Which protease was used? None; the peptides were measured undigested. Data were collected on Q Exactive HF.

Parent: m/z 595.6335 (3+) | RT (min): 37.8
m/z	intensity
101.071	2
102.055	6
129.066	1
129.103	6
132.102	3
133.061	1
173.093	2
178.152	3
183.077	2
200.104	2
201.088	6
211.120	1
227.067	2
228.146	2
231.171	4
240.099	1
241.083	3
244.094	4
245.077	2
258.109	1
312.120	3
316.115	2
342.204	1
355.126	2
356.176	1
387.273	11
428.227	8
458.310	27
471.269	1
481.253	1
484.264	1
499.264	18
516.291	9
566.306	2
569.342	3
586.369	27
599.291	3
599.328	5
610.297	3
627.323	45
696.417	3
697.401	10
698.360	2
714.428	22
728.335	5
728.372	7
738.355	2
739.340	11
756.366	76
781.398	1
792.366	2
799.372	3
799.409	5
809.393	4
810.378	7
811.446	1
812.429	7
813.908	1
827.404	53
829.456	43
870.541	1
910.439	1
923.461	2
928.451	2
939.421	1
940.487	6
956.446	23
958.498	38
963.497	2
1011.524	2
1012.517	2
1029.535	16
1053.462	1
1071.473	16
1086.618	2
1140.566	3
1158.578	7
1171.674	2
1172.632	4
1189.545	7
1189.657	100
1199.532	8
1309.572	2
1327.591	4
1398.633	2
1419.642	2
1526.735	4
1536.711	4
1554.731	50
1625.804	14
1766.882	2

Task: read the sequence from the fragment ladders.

The precursor, m/z 595.6335 with charge state 3+, has neutral mass 1783.879 Da.

y-ion ladder, read starting at the C-terminus, from H2O plus a proton (19.018):
y1 132.102: +113.084 = L/I
y2 231.171: +99.069 = V
y3 387.273: +156.102 = R
y4 458.310: +71.037 = A
y5 586.369: +128.059 = Q
y6 714.428: +128.059 = Q
y7 829.456: +115.028 = D
y8 958.498: +129.042 = E
y9 1029.535: +71.037 = A
y10 1158.578: +129.043 = E
Remaining mass between the last y ion and MH+: 626.31 = an unassigned stretch

b ladder as read from the N-terminus, with a proton (1.007) as the base:
b2 228.146: +227.139 = a gap that fits A + R, or L/I + N, or Q + V (order open)
b4 428.227: +200.081 = a gap that fits A + E, or C + P (order open)
b5 499.264: +71.037 = A
b6 627.323: +128.059 = Q
b7 756.366: +129.043 = E
b8 827.404: +71.038 = A
b9 956.446: +129.042 = E
b10 1071.473: +115.027 = D
b11 1199.532: +128.059 = Q
b12 1327.591: +128.059 = Q
b13 1398.633: +71.042 = A
b14 1554.731: +156.098 = R
Going from the last b ion to the whole peptide (MH+ minus water): 212.14 = a gap that fits L/I + V (order open)

So far the sequence reads <gap 227.139><gap 200.081>AQEAEDQQARVL, with masses in place of the unread parts. L = Leu or Ile.

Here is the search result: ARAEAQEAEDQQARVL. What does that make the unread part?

- AR: calculated 227.138, observed 227.139
- AE: calculated 200.080, observed 200.081
Calculated mass 1783.881 Da; observed 1783.879 Da.

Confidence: very high
Fragment annotation: b7 756.366, b8 827.404, b14 1554.731, b6 627.323, y7 829.456, y8 958.498, y5 586.369, y4 458.310, b9 956.446, y6 714.428, b5 499.264, b10 1071.473, y9 1029.535, y3 387.273, b7-NH3 739.340, y6-NH3 697.401, b11 1199.532, b4 428.227, y10 1158.578, a7 728.372, b8-NH3 810.378, y7-NH3 812.429, E immonium 102.055, internal AE 201.088, y8-H2O 940.487, a6 599.328, a8 799.409, b12 1327.591, a14 1526.735, y2 231.171, b14-H2O 1536.711, internal DQ 244.094, b8-H2O 809.393, y1 132.102, y10-H2O 1140.566, b6-NH3 610.297, y5-NH3 569.342, b7-H2O 738.355, b13 1398.633, Q immonium 101.071, a9 928.451, b2 228.146, internal AED 316.115, y9-NH3 1012.517, internal ED-H2O 227.067, internal AQ 200.104, internal AE-CO 173.093, internal ED 245.077, b12-H2O 1309.572, internal AE-H2O 183.077, y9-H2O 1011.524, b10-H2O 1053.462, internal QE 258.109, internal QQAR 484.264, b5-H2O 481.253, internal QE-H2O 240.099, b2-NH3 211.120, b9-NH3 939.421, y7-H2O 811.446, a5 471.269